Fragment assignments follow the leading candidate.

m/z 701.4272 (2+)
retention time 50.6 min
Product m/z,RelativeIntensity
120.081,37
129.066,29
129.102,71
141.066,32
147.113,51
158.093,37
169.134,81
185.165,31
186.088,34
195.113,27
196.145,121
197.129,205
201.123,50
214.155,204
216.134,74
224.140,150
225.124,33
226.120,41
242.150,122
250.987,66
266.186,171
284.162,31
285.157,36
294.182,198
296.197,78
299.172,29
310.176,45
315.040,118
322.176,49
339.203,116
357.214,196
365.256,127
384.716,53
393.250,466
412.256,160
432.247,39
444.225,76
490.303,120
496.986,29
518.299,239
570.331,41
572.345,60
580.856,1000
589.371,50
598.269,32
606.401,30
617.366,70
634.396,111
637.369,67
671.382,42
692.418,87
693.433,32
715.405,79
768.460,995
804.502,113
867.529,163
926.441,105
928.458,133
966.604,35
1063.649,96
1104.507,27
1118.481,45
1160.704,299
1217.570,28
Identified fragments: {"129.07": "int GA", "169.13": "int PV-CO", "195.11": "int PP", "197.13": "int PV", "214.16": "a2", "216.13": "int SK", "224.14": "b2-H2O", "225.12": "b2-NH3", "226.12": "int PGA", "242.15": "b2", "284.16": "int PVS", "294.18": "int PPV", "296.20": "int PVV", "322.18": "b3-NH3", "339.20": "b3", "357.21": "y4", "393.25": "int PPVV", "412.26": "int PVSK", "490.30": "int PPVVP", "518.30": "b5-NH3", "572.35": "y6", "580.86": "y12++", "589.37": "int PPVVPV", "606.40": "a6", "617.37": "b6-NH3", "634.40": "b6", "692.42": "precursor-H2O++", "768.46": "y8", "867.53": "y9", "966.60": "y10", "1063.65": "y11", "1160.70": "y12"}
What it could be: {"QLPPVVPVSKPGAL": 0.99}
Chemical formula: C66H112N16O17
Calculated monoisotopic mass: 1400.8391 Da
Mass error: +0.5 ppm
Matched intensity: 74%
Cleavages seen: 7 of 13
Protein match: Telethonin (TCAP, O15273)
Species: Homo sapiens

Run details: Sample organism: Homo sapiens. Which fragmentation method? HCD.